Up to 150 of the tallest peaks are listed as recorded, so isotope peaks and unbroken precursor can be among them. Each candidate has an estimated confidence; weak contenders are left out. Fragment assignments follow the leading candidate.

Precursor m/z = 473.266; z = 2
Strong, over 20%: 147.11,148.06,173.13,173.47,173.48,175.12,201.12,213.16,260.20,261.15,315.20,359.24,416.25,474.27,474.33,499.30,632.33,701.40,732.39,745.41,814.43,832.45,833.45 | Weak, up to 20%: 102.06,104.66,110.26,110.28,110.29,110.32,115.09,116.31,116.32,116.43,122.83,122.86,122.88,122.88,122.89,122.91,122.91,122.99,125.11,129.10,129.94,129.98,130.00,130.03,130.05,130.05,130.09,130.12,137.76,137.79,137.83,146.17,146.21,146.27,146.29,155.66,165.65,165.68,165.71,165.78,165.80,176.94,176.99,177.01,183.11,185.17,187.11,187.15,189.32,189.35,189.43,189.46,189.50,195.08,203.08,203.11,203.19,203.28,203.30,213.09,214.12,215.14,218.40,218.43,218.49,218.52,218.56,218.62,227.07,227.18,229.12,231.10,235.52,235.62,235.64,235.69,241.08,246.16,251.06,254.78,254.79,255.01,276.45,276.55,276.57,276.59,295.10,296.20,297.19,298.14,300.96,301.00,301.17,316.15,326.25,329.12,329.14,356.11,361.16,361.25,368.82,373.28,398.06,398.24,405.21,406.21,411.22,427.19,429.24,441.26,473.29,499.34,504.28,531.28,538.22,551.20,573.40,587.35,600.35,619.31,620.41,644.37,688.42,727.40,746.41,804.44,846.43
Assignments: 147.11: y1 +K | 315.20: y3 +PA | 416.25: y4 +T | 531.28: y5 +D | 632.33: y6 +T | 745.41: y7 +L | 832.45: y8 +S | 201.12: b2 +LS | 129.10: y1-18 | 130.09: y1-17 | 297.19: y3-18 | 398.24: y4-18 | 727.40: y7-18 | 814.43: y8-18 | 183.11: b2-18 | 296.20: b3-18 | 173.13: a2 | 746.41: y7 iso1 | 833.45: y8 iso1
Sequence: LSLTDTPAK
Match confidence: confident, 99%
Other contenders: -
Chemical formula: C41H72N10O15
Calculated mass: 944.5179 Da
Intensity explained: 33%
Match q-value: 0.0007
Protein match: Nif-specific regulatory protein (nifA-1, Q72AP3)
Residues: 66-74

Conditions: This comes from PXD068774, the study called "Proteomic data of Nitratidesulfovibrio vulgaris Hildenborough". The sample originates from Nitratidesulfovibrio vulgaris str. Hildenborough. The sample was digested using trypsin. Mass spectrometer: Orbitrap Fusion. Fragmentation method: HCD.